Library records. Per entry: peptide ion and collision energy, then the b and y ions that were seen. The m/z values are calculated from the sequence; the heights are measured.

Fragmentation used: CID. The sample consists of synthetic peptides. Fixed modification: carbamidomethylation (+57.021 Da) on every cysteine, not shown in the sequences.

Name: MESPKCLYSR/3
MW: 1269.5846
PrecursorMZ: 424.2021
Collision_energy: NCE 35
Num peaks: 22
175.119 9 y1
213.111 2 y3^2
261.090 20 b2
262.151 5 y2
269.653 1 y4^2
287.139 1 b5^2
348.122 3 b3
349.668 5 y5^2
367.154 5 b6^2
413.716 8 y6^2
425.214 1 y3
445.175 1 b4
462.242 15 y7^2
505.758 100 y8^2
538.298 4 y4
570.279 50 y9^2
573.270 2 b5
698.329 2 y5
733.301 2 b6
826.424 1 y6
846.385 1 b7
923.477 1 y7

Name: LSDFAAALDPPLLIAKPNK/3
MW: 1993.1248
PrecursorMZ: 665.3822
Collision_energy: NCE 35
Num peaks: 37
201.123 2 b2
261.156 2 y2
279.174 1 y5^2
316.150 6 b3
358.208 2 y3
392.258 1 y7^2
463.219 8 b4
486.303 2 y4
497.326 2 y9^2
534.256 20 b5
545.853 100 y10^2
557.341 4 y5
603.366 52 y11^2
605.293 19 b6
670.425 1 y6
676.330 9 b7
695.427 61 y13^2
730.945 87 y14^2
766.464 49 y15^2
783.509 2 y7
789.414 16 b8
839.998 19 y16^2
867.495 2 b17^2
896.593 1 y8
897.512 35 y17^2
904.441 11 b9
924.517 2 b18^2
941.028 6 y18^2
993.646 1 y9
1001.494 1 b10
1090.698 3 y10
1098.547 1 b11
1211.631 1 b12
1324.715 1 b13
1389.846 1 y13
1437.799 1 b14
1508.836 1 b15

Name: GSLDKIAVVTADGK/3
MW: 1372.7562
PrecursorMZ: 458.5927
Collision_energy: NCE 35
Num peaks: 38
145.061 3 b2
147.113 1 y1
160.084 1 y3^2
195.603 1 y4^2
204.134 10 y2
246.127 14 y5^2
251.137 1 b5^2
258.145 1 b3
295.661 45 y6^2
307.679 1 b6^2
319.161 8 y3
343.198 10 b7^2
345.195 14 y7^2
373.172 4 b4
380.714 7 y8^2
390.198 40 y4
392.732 42 b8^2
437.256 4 y9^2
442.266 60 b9^2
491.246 100 y5
492.790 54 b10^2
501.267 7 b5
501.303 7 y10^2
528.308 4 b11^2
558.817 10 y11^2
585.822 5 b12^2
590.314 58 y6
614.333 6 b13^2
614.351 6 b6
615.359 41 y12^2
658.875 1 y13^2
685.388 25 b7
689.383 12 y7
760.420 1 y8
784.456 43 b8
873.504 1 y9
883.525 9 b9
984.572 1 b10

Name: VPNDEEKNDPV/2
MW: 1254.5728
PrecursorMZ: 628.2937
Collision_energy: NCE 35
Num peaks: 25
197.128 1 b2
215.139 32 y2
311.171 1 b3
330.166 3 y3
351.177 1 y6^2
406.693 1 b7^2
426.198 5 b4
444.209 1 y4
463.714 1 b8^2
473.212 1 y8^2
521.228 9 b9^2
530.233 2 y9^2
555.241 7 b5
569.754 25 b10^2
572.304 6 y5
578.759 100 y10^2
684.284 4 b6
701.346 7 y6
812.378 5 b7
830.389 7 y7
926.421 3 b8
945.416 6 y8
1041.448 56 b9
1059.459 10 y9
1156.512 2 y10

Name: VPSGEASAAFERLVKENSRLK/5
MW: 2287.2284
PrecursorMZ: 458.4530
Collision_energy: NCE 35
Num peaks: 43
147.113 1 y1
168.448 1 y4^3
197.128 2 b2
206.462 1 y5^3
252.169 1 y4^2
260.197 1 y2
284.160 1 b3
292.175 1 y7^3
309.190 1 y5^2
325.198 1 y8^3
341.182 7 b4
373.711 1 y6^2
414.926 1 y10^3
416.298 30 y3
437.759 41 y7^2
457.940 1 y11^3
470.225 11 b5
487.293 1 y8^2
503.330 2 y4
506.963 35 y12^3
530.642 100 y13^3
541.262 16 b6
543.835 96 y9^2
554.321 47 y14^3
607.011 8 y16^3
617.373 1 y5
621.886 1 y10^2
628.294 5 b7
650.025 2 y17^3
669.032 1 y18^3
686.407 1 y11^2
698.043 1 y19^3
699.331 4 b8
707.870 1 b14^2
714.715 1 b20^3
730.394 1 y20^3
746.416 1 y6
759.941 1 y12^2
770.368 1 b9
795.460 1 y13^2
830.978 1 y14^2
1046.479 1 b11
1046.561 1 y19^2

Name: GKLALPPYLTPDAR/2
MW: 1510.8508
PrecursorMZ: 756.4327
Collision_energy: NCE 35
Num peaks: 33
246.156 5 y2
299.208 1 b3
339.221 1 b7^2
361.183 1 y3
370.245 5 b4
418.219 1 y7^2
420.753 1 b8^2
458.236 2 y4
477.295 1 b9^2
483.329 33 b5
515.272 6 y9^2
559.283 2 y5
571.814 1 y10^2
576.345 1 b11^2
580.382 2 b6
607.332 1 y11^2
633.858 1 b12^2
663.874 4 y12^2
669.377 1 b13^2
672.367 1 y6
677.434 1 b7
727.922 1 y13^2
835.431 1 y7
840.498 1 b8
932.484 3 y8
953.582 2 b9
1029.536 100 y9
1054.630 2 b10
1142.620 6 y10
1213.658 3 y11
1266.709 10 b12
1326.742 2 y12
1337.746 1 b13

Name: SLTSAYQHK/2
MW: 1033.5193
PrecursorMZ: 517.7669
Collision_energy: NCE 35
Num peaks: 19
147.113 2 y1
201.123 19 b2
284.172 9 y2
288.150 5 y4^2
302.171 10 b3
367.185 4 y6^2
389.203 13 b4
412.230 7 y3
417.709 100 y7^2
444.714 4 b8^2
460.240 10 b5
474.251 15 y8^2
575.294 31 y4
623.304 4 b6
646.331 24 y5
733.363 43 y6
751.362 1 b7
834.410 71 y7
888.421 16 b8

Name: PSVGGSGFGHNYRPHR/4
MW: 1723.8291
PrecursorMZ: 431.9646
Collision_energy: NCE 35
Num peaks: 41
137.082 1 y3^3
175.119 7 y1
185.092 11 b2
205.119 1 y3^2
283.169 1 y4^2
284.160 3 b3
312.178 1 y2
327.171 8 y7^3
341.182 2 b4
346.178 16 y8^3
364.701 4 y5^2
395.200 12 y9^3
398.203 1 b5
409.231 5 y3
414.208 24 y10^3
421.723 11 y6^2
439.543 1 b13^3
442.206 2 b10^2
443.218 10 y11^3
462.225 18 y12^3
471.893 1 b14^3
481.233 96 y13^3
485.235 2 b6
490.252 21 y7^2
514.255 98 y14^3
517.580 18 b15^3
518.763 45 y8^2
542.257 4 b7
543.266 50 y15^3
565.332 2 y4
580.760 1 b12^2
592.297 18 y9^2
620.808 27 y10^2
664.324 8 y11^2
689.325 1 b8
692.835 14 y12^2
707.337 1 b14^2
721.345 100 y13^2
728.395 1 y5
746.347 1 b9
770.879 1 y14^2

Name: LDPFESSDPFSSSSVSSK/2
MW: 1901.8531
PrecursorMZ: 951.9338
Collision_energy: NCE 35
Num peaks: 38
321.177 2 y3
326.171 1 b3
420.245 1 y4
458.225 1 y9^2
473.239 1 b4
507.277 2 y5
564.264 1 y11^2
594.309 2 y6
602.282 6 b5
607.780 1 y12^2
651.296 1 y13^2
681.341 5 y7
689.314 4 b6
715.818 1 y14^2
768.373 5 y8
776.346 4 b7
789.352 1 y15^2
837.878 100 y16^2
891.373 13 b8
895.392 3 y17^2
915.442 3 y9
988.426 1 b9
1012.495 31 y10
1127.521 8 y11
1135.494 4 b10
1214.554 8 y12
1222.526 2 b11
1301.586 15 y13
1309.558 1 b12
1396.590 2 b13
1430.628 5 y14
1483.622 1 b14
1577.697 1 y15
1582.691 5 b15
1669.723 1 b16
1674.749 1 y16
1756.755 1 b17
1789.776 1 y17